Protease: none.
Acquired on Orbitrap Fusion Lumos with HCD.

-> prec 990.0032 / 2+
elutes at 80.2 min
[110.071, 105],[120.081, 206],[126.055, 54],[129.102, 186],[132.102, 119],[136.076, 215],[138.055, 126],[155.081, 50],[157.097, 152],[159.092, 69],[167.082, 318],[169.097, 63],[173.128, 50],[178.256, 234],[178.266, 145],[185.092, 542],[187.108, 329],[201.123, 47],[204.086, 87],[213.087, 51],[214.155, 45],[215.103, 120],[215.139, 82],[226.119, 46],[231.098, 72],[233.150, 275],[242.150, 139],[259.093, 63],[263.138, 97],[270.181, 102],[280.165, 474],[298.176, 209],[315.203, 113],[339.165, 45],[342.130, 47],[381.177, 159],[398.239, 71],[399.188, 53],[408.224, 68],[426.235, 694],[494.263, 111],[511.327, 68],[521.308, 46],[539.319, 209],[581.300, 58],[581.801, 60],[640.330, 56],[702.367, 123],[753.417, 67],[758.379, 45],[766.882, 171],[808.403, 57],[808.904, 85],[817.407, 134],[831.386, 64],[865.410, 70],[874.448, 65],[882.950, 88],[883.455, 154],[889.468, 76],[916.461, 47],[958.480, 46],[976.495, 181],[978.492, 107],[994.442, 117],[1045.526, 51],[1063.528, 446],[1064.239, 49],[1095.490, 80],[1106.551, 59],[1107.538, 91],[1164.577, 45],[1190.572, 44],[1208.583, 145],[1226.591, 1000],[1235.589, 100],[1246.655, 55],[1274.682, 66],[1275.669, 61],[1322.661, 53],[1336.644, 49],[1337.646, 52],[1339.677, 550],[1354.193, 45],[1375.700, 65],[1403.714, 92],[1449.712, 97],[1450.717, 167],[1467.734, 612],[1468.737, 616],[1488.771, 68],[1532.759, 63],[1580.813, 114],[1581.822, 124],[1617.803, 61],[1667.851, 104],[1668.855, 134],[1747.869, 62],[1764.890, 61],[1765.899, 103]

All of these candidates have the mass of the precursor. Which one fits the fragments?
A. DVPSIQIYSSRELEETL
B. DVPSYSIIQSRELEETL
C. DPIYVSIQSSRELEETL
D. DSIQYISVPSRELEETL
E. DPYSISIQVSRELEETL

A
In terms of matched b and y ions, the counts are 18 for A, 14 for B, 11 for C, 8 for D and 11 for E.

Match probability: 99%
Assigned peaks: 1226.591 -> y10, 426.235 -> int. PSIQ, 1468.737 -> y12 13C, 1467.734 -> y12, 1339.677 -> y11, 185.092 -> int. PS, 280.165 -> int. PSI-H2O, 1063.528 -> y9, 187.108 -> a2, 167.082 -> int. PS-H2O, 233.150 -> y2, 136.076 -> Y immonium, 298.176 -> int. PSI, 539.319 -> int. PSIQI, 976.495 -> y8, 1450.717 -> y12-NH3, 381.177 -> b4-H2O, 883.455 -> y15++ 13C, 157.097 -> int. PS-CO, 1208.583 -> y10-H2O, 242.150 -> int. IQ, 1668.855 -> y14 13C, 1581.822 -> y13 13C, 215.103 -> b2, 132.102 -> y1, 1580.813 -> y13, 494.263 -> b5-H2O, 1667.851 -> y14, 1765.899 -> y15 13C, 1449.712 -> y12-H2O, 882.950 -> y15++, 215.139 -> y2-H2O, 889.468 -> y7, 231.098 -> int. ET, 865.410 -> b15-NH3++, 1488.771 -> b13, 753.417 -> b7, 874.448 -> y15-NH3++, 259.093 -> int. EE, 1747.869 -> y15-NH3, 1617.803 -> b14, 1764.890 -> y15, 640.330 -> b6, 399.188 -> b4, 213.087 -> int. ET-H2O, 1045.526 -> y9-H2O, 173.128 -> int. SI-CO, 201.123 -> int. SI, 958.480 -> y8-H2O, 214.155 -> int. IQ-CO